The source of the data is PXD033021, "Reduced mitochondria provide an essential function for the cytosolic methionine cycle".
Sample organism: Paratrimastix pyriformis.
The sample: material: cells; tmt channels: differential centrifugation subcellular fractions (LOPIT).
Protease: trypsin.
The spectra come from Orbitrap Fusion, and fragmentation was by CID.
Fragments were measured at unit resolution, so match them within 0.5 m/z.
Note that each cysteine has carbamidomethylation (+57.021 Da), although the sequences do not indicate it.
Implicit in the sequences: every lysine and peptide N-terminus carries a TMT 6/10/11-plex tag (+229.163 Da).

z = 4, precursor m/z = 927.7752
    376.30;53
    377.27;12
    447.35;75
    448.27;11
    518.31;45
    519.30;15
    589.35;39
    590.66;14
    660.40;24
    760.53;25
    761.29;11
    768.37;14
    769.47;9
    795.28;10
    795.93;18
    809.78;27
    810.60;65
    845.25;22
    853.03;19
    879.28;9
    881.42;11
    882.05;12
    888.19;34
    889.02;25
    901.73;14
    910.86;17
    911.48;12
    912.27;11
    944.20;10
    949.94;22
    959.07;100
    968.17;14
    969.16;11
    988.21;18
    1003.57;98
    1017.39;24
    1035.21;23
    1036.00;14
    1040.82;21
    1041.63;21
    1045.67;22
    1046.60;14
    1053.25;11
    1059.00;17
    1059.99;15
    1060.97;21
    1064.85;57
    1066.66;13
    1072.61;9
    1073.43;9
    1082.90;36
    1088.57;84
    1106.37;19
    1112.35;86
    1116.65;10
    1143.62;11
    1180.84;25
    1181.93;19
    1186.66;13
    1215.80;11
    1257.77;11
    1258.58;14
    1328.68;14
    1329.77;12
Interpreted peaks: {"376.30": "y(1)", "447.35": "y(2)", "518.31": "y(3)", "589.35": "y(4)", "660.40": "y(5)", "1116.65": "y(11)", "888.19": "y(17)++", "988.21": "y(19)++", "1066.66": "b(8)", "1180.84": "b(9)", "1003.57": "b(17)++", "1045.67": "y(10) or y(20)++", "377.27": "y(1) iso1", "448.27": "y(2) iso1", "519.30": "y(3) iso1", "1181.93": "b(9) iso1"}
Possible identities:
- ALQLLLANNPELVDSLANPQTFATVGGAAAAAK (confidence 99%)
Formula: C160[13C]8H277N41[15N]2O50 | Precursor mass error: +1.4 ppm | Matched intensity: 32% | Bond coverage: 11 of 32 | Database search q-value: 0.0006 | Protein match: CRE-RME-8 protein (PAPYR_609, A0ABQ8UXX0) | Residues: 2059-2091 | Taxon: Paratrimastix pyriformis | Order not shown by the fragments: A1-N8, P10-D14, S15-L16, N18-F22, A23-A28